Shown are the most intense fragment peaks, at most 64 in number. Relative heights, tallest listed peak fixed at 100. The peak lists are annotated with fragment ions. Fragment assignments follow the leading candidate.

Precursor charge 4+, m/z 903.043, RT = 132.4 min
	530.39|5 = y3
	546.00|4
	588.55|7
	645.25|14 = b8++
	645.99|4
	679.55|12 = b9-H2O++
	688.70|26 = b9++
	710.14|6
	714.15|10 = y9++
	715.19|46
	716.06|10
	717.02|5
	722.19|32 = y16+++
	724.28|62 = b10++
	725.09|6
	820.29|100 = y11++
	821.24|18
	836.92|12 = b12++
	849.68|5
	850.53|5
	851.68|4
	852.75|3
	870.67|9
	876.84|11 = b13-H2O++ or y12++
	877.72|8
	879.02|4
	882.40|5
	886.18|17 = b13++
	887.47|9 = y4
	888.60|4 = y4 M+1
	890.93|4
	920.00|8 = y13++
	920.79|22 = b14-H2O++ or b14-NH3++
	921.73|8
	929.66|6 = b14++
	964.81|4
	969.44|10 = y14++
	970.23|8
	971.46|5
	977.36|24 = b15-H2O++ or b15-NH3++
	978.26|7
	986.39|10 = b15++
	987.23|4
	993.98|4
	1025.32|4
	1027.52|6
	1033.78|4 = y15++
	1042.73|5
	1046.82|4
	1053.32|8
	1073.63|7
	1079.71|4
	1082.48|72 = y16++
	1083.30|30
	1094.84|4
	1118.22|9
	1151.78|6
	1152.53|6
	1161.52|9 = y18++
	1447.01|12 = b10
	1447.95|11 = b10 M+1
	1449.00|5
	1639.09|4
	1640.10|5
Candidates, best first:
1. [+229.1629]-VK[+229.1629]TPSFGISAPQVSIPDVNVNLK[+229.1629]GPK[+229.1629] (almost certain)
Modifications: a TMT 6/10/11-plex tag on the N-terminus, a TMT 6/10/11-plex tag on K2, a TMT 6/10/11-plex tag on K23 and a TMT 6/10/11-plex tag on K26
Calculated monoisotopic mass: 3608.1477 Da
Cleavages seen: 11 of 25
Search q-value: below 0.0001
Protein: Neuroblast differentiation-associated protein AHNAK (AHNAK, Q09666)
Residues: 5182-5207
Measured neutral mass: 3608.143 Da
Stretches of unproven order: V1-I8, P16-D17, V18-L22, G24-K26

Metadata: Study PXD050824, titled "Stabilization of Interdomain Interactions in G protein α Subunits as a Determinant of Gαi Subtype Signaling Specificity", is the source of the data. The origin of the sample is Homo sapiens. Proteolysis was carried out with trypsin. MS2 spectra: CID, acquired on Orbitrap Fusion. MS2 resolution: low (0.5 m/z tolerance).